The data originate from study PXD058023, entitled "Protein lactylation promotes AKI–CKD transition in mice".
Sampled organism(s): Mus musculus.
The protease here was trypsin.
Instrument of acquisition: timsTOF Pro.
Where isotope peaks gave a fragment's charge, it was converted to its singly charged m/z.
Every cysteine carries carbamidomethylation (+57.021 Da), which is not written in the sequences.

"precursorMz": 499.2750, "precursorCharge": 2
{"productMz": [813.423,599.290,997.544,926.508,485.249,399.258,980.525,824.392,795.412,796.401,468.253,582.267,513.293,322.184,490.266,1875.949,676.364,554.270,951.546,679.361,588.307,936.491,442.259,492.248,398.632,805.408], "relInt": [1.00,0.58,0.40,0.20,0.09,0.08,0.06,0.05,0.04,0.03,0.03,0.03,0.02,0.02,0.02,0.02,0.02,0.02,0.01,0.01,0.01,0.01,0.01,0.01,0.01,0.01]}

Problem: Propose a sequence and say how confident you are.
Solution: ALK(hib)NYFR
Certainty: 90%

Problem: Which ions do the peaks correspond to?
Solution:
- y2, 322.18
- y3, 485.25
- y4, 599.29
- y5, 813.42
- y6, 926.51
- b3, 399.26
- b5, 676.36
- y4-NH3, 582.27
- y5-NH3, 796.40
- parent-H2O²⁺, 490.27
- parent, 997.54

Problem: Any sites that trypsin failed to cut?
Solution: Zero.

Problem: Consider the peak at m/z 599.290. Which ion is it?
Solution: The identity of the m/z 599.290 peak is y4: the last 4 residues (NYFR), charge 1+.

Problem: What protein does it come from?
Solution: Predicted gene, 58354 (Gm58354, A0AAQ4VMW9), residues 90 to 96.